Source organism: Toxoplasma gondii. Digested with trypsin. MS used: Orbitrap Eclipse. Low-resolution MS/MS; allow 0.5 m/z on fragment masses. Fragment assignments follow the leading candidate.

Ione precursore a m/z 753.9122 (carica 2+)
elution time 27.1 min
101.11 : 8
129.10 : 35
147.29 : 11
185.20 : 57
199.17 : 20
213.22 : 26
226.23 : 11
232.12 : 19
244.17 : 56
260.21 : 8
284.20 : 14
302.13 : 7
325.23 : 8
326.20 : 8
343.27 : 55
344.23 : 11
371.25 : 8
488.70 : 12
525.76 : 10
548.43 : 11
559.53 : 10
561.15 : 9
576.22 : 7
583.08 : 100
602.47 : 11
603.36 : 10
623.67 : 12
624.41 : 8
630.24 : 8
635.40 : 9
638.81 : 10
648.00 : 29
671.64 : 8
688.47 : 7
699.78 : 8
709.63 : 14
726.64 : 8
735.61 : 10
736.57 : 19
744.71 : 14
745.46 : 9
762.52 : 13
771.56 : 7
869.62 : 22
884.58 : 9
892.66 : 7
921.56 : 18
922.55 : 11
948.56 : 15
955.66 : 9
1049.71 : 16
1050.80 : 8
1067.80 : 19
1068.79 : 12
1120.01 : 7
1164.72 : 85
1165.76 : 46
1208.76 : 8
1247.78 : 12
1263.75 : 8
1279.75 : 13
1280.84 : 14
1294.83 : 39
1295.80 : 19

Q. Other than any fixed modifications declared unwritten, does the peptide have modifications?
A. Modifications to report: none.

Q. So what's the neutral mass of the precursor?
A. Evaluating 2 × (m/z − 1.00728) gives 1505.810 Da.

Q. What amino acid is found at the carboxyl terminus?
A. Lysine (K)

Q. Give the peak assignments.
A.
101.11,a1
129.10,y1-H2O
147.29,y1
226.23,y2-H2O
244.17,y2
325.23,b3-H2O
343.27,b3
583.08,y12(2+)
602.47,y6
735.61,b7
869.62,y9
1067.80,y11
1068.79,y11+i
1164.72,y12
1165.76,y12+i
1263.75,b13
1279.75,y13
1280.84,y13+i

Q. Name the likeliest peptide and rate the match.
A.
  KVDPPTPAVAASEPK 0.99

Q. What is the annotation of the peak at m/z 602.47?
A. At m/z 602.47: y6, corresponding to the last 6 residues (AASEPK), charge 1+.

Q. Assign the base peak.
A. m/z 583.08 is labelled y12(2+), which refers to the last 12 residues (PPTPAVAASEPK), charge 2+.